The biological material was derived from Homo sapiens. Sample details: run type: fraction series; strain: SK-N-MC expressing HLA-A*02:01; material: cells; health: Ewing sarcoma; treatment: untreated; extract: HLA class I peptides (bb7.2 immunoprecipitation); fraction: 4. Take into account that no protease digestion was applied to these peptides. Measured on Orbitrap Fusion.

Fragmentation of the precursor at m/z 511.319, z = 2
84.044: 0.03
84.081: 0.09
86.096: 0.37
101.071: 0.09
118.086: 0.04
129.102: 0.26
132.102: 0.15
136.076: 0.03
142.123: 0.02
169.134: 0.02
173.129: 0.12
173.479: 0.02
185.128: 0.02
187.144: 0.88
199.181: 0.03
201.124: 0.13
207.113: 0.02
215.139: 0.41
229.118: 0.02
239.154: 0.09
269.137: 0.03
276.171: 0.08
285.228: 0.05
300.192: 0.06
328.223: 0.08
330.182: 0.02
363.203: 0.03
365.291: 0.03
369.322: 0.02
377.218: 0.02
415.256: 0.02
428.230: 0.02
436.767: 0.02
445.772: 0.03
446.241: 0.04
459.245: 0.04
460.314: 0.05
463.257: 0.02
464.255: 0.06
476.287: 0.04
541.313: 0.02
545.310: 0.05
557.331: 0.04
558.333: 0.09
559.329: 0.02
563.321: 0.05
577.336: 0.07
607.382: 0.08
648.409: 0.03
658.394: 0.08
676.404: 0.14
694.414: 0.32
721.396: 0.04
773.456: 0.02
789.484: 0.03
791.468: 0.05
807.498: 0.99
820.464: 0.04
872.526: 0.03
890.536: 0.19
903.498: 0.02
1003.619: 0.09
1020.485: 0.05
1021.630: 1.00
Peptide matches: {"TLIKAVYTL": "strong, 85%"}
Modified residues: none
Molecular formula: C49H84N10O13
Explained intensity: 67%
Bond coverage: 4 of 8
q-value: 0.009
Taxon: Homo sapiens
Neutral mass: 1020.623 Da
Peak assignments:
84.044: 0.03 = n/a
84.081: 0.09 = immonium K-NH3
86.096: 0.37 = immonium L/I
101.071: 0.09 = n/a
118.086: 0.04 = n/a
129.102: 0.26 = n/a
132.102: 0.15 = y1
136.076: 0.03 = immonium Y
142.123: 0.02 = n/a
169.134: 0.02 = n/a
173.129: 0.12 = n/a
173.479: 0.02 = n/a
185.128: 0.02 = n/a
187.144: 0.88 = a2
199.181: 0.03 = n/a
201.124: 0.13 = n/a
207.113: 0.02 = n/a
215.139: 0.41 = b2
229.118: 0.02 = n/a
239.154: 0.09 = n/a
269.137: 0.03 = n/a
276.171: 0.08 = n/a
285.228: 0.05 = n/a
300.192: 0.06 = n/a
328.223: 0.08 = b3
330.182: 0.02 = n/a
363.203: 0.03 = n/a
365.291: 0.03 = n/a
369.322: 0.02 = n/a
377.218: 0.02 = n/a
415.256: 0.02 = n/a
428.230: 0.02 = n/a
436.767: 0.02 = b8-H2O++
445.772: 0.03 = b8++
446.241: 0.04 = n/a
459.245: 0.04 = n/a
460.314: 0.05 = n/a
463.257: 0.02 = n/a
464.255: 0.06 = n/a
476.287: 0.04 = n/a
541.313: 0.02 = n/a
545.310: 0.05 = n/a
557.331: 0.04 = n/a
558.333: 0.09 = n/a
559.329: 0.02 = n/a
563.321: 0.05 = n/a
577.336: 0.07 = n/a
607.382: 0.08 = n/a
648.409: 0.03 = n/a
658.394: 0.08 = n/a
676.404: 0.14 = y6-H2O
694.414: 0.32 = y6
721.396: 0.04 = n/a
773.456: 0.02 = n/a
789.484: 0.03 = b7
791.468: 0.05 = n/a
807.498: 0.99 = y7
820.464: 0.04 = n/a
872.526: 0.03 = b8-H2O
890.536: 0.19 = b8
903.498: 0.02 = n/a
1003.619: 0.09 = n/a
1020.485: 0.05 = n/a
1021.630: 1.00 = parent